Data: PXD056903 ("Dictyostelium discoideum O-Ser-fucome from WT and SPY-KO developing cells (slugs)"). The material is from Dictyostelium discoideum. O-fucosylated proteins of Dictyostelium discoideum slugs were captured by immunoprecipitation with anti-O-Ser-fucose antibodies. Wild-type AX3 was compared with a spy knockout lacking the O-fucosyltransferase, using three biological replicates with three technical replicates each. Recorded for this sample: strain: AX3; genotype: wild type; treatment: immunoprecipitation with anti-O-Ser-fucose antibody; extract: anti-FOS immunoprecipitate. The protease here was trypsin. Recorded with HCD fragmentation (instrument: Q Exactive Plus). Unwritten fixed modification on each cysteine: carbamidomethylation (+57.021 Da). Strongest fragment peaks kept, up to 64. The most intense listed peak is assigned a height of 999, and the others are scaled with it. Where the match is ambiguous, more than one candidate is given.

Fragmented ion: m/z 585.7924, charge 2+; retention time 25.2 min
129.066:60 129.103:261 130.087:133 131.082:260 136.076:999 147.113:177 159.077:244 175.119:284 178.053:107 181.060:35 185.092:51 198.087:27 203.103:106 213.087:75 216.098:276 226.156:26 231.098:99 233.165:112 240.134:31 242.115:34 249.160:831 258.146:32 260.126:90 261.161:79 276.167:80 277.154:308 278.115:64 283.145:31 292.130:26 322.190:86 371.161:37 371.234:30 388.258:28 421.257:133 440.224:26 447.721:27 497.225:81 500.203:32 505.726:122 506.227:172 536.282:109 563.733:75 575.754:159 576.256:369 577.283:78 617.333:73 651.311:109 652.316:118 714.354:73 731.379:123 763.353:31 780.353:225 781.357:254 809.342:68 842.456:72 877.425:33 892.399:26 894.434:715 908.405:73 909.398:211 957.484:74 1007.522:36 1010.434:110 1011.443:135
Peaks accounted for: 147.113 (y1 +K) | 388.258 (y3 +QL) | 617.333 (y5 +ND) | 731.379 (y6 +N) | 894.434 (y7 +Y) | 447.721 (y7++) | 1007.522 (y8 +I) | 277.154 (b2 +YI) | 440.224 (b3 +Y) | 129.103 (y1-H2O) | 130.087 (y1-NH3) | 371.234 (y3-NH3) | 714.354 (y6-NH3) | 877.425 (y7-NH3) | 249.160 (a2) | 577.283 (precursor-NH3++) | 278.115 (internal YN) | 136.076 (Imm-Y)
Candidate peptides:
  YIYNNDQLK | 0.99
Matched intensity: 44%
Bond coverage: 6 of 8
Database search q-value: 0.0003
Taxon: Dictyostelium discoideum
Neutral mass: 1169.570 Da
Looks chimeric with: SATEEDDVFR, 2+, precursor 584.76. Ions: 159.077 (b2) | 175.119 (y1) | 260.126 (b3) | 322.190 (y2) | 421.257 (y3) | 536.282 (y4) | 651.311 (y5) | 780.353 (y6) | 909.398 (y7)